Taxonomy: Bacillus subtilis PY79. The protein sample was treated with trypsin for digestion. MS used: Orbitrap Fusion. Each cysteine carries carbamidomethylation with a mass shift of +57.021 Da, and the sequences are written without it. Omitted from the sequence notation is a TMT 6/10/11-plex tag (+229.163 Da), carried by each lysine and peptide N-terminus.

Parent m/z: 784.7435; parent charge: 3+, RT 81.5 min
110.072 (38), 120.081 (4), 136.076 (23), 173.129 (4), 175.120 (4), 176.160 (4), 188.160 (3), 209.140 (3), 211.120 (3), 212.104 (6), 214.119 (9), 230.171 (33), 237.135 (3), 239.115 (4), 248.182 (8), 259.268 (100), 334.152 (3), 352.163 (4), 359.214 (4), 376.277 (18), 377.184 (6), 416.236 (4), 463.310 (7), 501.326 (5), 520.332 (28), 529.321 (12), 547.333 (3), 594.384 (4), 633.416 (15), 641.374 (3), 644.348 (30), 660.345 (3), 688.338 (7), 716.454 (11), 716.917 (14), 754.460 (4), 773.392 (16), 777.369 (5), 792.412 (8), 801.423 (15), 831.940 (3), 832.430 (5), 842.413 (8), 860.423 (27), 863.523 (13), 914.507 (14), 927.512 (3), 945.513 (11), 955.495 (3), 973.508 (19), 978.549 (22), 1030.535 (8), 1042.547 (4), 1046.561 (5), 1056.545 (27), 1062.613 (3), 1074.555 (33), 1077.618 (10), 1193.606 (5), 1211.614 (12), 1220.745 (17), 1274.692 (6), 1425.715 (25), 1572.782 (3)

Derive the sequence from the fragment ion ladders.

The uncharged mass of the precursor at m/z 784.7435 (3+) is 2351.209 Da.

With water plus a proton (19.018) as the starting point, the y ladder from the C-terminus reads:
y1 376.277: +357.259 = K(+229.16)
y2 463.310: +87.033 = S
y3 520.332: +57.022 = G
y4 633.416: +113.084 = L/I
y6 927.512: +294.096 = a gap consistent with F + M(+15.99), or M + Y
y7 1042.547: +115.035 = D
Last y ion to whole peptide (MH+): 1309.67 = an open gap

The b series goes from the N-terminus, and its starting value is a proton (1.007):
b1 359.214: +358.207 = E with the terminal +229.16
b2 416.236: +57.022 = G
b3 529.321: +113.085 = L/I
b4 644.348: +115.027 = maybe D
b5 773.392: +129.044 = E
b6 860.423: +87.031 = S
b7 973.508: +113.085 = L/I
b8 1074.555: +101.047 = T
b9 1211.614: +137.059 = H
b11 1425.715: +214.101 = a gap consistent with D + V
b12 1572.782: +147.067 = F

Across the two ladders, b 1211.614 to the complement of y 1042.547: 99.06 = V
Across the two ladders, b 1572.782 to the complement of y 633.416: 147.03 = M(+15.99)

The steps fix EGL[115.027 Da]ESLTHVDFM[Oxidation]LGSK, where a mass stands for residues that they leave open. I and L are not distinguished.

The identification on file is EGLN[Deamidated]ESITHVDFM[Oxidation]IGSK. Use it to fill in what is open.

The gap of 115.027 is N[Deamidated], calculated 115.027.
The peptide's calculated mass is 2351.208 Da.

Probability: 99%
Matched peaks:
m/z 110.072: imm. H
m/z 120.081: imm. F
m/z 209.140: int. HV-CO
m/z 211.120: int. TH-CO
m/z 230.171: whole tag
m/z 237.135: int. HV
m/z 239.115: int. TH
m/z 352.163: int. HVD
m/z 359.214: b1
m/z 376.277: y1
m/z 416.236: b2
m/z 463.310: y2
m/z 501.326: a3
m/z 520.332: y3
m/z 529.321: b3
m/z 633.416: y4
m/z 644.348: b4
m/z 716.454: y5-CH4SO
m/z 773.392: b5
m/z 832.430: a6
m/z 842.413: b6-H2O
m/z 860.423: b6
m/z 863.523: y6-CH4SO
m/z 927.512: y6
m/z 945.513: a7
m/z 955.495: b7-H2O
m/z 973.508: b7
m/z 978.549: y7-CH4SO
m/z 1042.547: y7
m/z 1046.561: a8
m/z 1056.545: b8-H2O
m/z 1074.555: b8
m/z 1077.618: y8-CH4SO
m/z 1193.606: b9-H2O
m/z 1211.614: b9
m/z 1425.715: b11
m/z 1572.782: b12